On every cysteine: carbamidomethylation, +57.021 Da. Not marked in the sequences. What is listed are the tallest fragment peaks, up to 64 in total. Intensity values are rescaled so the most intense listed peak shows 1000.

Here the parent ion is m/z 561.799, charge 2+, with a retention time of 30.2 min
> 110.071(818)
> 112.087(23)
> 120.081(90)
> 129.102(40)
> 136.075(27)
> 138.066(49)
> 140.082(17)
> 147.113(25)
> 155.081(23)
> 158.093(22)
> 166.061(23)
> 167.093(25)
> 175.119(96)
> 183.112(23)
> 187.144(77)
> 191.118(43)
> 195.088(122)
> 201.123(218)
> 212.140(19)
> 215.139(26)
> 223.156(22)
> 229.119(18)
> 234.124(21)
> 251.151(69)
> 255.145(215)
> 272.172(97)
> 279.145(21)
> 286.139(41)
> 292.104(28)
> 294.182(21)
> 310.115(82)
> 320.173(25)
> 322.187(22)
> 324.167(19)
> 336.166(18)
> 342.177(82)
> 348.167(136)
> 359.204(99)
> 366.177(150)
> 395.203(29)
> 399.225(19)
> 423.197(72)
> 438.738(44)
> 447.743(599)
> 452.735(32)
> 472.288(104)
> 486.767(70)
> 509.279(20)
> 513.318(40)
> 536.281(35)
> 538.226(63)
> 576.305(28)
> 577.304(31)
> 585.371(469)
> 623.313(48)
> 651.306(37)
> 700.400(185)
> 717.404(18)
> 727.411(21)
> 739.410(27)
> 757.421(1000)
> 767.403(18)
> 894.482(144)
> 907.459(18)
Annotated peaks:
  757.421 y(7)
  110.071 Imm-H
  447.743 y(8)^2+
  585.371 y(5)
  201.123 a(2)
  255.145 y(2)-17
  700.400 y(6)
  366.177 b(3)
  894.482 y(8)
  348.167 b(3)-18
  195.088 int(HG)
  472.288 y(4)
  359.204 y(3)
  272.172 y(2)
  175.119 y(1)
  310.115 int(HGD)
  342.177 y(3)-17
  423.197 b(4)
  251.151 int(LH)
  538.226 b(5)
  623.313 a(6)
  438.738 y(8)-18^2+
  286.139 int(GDL)
  651.306 b(6)
  395.203 a(4)
  739.410 y(7)-18
  167.093 int(HG-28)
  112.087 Imm-R-17
  223.156 int(LH-28)
  158.093 y(1)-17
  399.225 int(GDLL)
  229.119 b(2)
Ranked matches:
* DLHGDLLSPR	99%
Theoretical neutral mass: 1121.5829 Da; Matched intensity: 84%; Cleavages seen: 8 of 9

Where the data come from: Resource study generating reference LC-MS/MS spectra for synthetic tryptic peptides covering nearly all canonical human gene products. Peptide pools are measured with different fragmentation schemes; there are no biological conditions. Sample details: run type: standard. Acquired with HCD fragmentation. Source: synthetic peptides.